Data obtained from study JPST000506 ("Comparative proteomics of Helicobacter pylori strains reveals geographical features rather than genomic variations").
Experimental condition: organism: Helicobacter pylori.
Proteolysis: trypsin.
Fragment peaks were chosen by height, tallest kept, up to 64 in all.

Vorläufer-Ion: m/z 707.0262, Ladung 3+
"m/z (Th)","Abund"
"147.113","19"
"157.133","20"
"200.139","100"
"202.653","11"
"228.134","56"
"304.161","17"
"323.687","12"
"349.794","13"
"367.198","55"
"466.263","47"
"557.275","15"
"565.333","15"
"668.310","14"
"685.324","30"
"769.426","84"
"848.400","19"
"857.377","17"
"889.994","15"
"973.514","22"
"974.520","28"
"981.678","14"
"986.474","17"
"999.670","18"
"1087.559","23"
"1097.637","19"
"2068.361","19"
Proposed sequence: (+57.02)-GLSNQQYAINGFGFVVGYK (prob. 0.70)
Precursor neutral mass: 2118.057 Da
Peak identities: y1 = 147.11, a2 = 200.14, b2 = 228.13, y3 = 367.20, y4 = 466.26, b5 = 557.28, y5 = 565.33, b6-NH3 = 668.31, b6 = 685.32, y7 = 769.43, b7 = 848.40, y9 = 973.51, y10 = 1087.56